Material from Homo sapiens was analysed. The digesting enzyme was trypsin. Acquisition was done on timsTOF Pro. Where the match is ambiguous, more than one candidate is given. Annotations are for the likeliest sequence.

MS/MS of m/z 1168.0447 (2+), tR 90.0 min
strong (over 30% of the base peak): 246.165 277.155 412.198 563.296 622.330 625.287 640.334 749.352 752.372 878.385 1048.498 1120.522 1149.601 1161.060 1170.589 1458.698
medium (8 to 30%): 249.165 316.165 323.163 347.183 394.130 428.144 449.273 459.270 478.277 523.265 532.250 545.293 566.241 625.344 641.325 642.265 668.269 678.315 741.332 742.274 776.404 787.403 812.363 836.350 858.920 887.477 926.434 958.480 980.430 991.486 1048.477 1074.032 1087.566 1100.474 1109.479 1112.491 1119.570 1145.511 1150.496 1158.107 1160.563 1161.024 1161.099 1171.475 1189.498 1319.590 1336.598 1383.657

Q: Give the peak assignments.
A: 563.296 (y4+), 678.315 (y5+), 749.352 (y6+), 878.385 (y7+), 991.486 (y8+), 1048.498 (y9+), 1319.590 (y12+), 980.430 (y18++), 277.155 (b2+), 640.334 (b5+), 787.403 (b6+), 1145.511 (b10+), 622.330 (b5-H2O+)

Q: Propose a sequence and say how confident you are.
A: LYVTYFGGDEAAGLEADLEC(pam)K - almost certain

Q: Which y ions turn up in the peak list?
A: y4, y5, y6, y7, y8, y9, y12 and y18.

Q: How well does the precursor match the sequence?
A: The expected m/z is 1168.0436, making the error +1.0 ppm.